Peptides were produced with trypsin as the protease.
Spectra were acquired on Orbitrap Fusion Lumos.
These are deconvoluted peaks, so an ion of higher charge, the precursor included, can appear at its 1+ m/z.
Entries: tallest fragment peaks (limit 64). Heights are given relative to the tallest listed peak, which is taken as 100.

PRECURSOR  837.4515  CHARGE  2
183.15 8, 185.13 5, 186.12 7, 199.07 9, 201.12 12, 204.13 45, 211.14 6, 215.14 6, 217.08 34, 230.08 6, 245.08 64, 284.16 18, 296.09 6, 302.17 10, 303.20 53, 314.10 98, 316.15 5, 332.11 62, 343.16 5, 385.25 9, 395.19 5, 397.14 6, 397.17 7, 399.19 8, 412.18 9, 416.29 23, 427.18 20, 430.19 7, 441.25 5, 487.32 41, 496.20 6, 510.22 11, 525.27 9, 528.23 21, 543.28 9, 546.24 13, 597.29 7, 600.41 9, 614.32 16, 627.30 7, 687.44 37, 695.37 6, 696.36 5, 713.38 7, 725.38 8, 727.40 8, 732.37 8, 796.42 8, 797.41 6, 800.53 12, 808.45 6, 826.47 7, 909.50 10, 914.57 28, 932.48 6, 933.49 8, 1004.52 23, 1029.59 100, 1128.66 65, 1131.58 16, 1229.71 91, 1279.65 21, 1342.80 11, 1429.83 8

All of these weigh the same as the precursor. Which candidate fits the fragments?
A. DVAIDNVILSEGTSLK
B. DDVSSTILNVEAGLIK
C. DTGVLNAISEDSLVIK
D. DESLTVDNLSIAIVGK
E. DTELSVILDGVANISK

Selected: D, DESLTVDNLSIAIVGK. Matched b and y ions per candidate: 0 for A, 0 for B, 1 for C, 16 for D and 4 for E.

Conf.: 0.99
Peaks accounted for: y2 204.13, y3 303.20, y4 416.29, y5 487.32, y6 600.41, y7 687.44, y8 800.53, y9 914.57, y10 1029.59, y11 1128.66, y12 1229.71, y13 1342.80, y14 1429.83, b2 245.08, b3 332.11, b5 546.24, y2-H2O 186.12, b3-H2O 314.10, b4-H2O 427.18, b5-H2O 528.23, b6-H2O 627.30, a2 217.08, internal-IA 185.13, internal-SL 201.12, internal-LT 215.14, internal-DN 230.08, internal-SLT-H2O 284.16, internal-SLT 302.17, internal-TVD 316.15, internal-DNL 343.16, internal-LSIA 385.25, internal-TVDN 430.19